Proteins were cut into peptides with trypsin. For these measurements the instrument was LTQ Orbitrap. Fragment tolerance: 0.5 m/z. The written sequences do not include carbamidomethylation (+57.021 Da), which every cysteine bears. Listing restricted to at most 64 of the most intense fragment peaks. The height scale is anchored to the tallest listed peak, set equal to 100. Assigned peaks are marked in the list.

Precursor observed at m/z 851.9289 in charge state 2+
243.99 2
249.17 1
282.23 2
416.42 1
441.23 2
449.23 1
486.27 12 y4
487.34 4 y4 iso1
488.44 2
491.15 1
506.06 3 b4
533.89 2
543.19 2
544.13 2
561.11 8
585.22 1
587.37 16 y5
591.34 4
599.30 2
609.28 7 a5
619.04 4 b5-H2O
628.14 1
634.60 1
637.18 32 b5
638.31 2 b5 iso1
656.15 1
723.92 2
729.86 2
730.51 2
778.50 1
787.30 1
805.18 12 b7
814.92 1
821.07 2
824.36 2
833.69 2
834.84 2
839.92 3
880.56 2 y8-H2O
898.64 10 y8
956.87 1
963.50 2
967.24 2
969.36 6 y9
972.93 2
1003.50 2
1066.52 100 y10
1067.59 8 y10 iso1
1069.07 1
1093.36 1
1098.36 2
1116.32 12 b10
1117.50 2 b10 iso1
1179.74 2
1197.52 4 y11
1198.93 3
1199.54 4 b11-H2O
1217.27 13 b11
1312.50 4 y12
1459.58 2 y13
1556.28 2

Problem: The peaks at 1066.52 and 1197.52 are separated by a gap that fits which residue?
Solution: The residue mass of methionine (M) is 131.04, which matches the gap of 131.00.

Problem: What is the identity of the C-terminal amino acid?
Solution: Lysine, written K.

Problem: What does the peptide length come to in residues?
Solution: 15 residues long.

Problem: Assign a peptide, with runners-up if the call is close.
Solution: GWFDMPAPTITPELK
Assignment confidence: 99%
Runners-up: nothing close

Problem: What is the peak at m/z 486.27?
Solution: You are looking at y4 at m/z 486.27, which corresponds to the last 4 residues (PELK), charge 1+.

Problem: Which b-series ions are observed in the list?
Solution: b4, b5, b7, b10 and b11.

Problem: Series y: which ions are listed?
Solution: y4, y5, y8, y9, y10, y11, y12 and y13.

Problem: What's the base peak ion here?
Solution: Ion: y10. m/z: 1066.52. Corresponds to the last 10 residues (PAPTITPELK), charge 1+.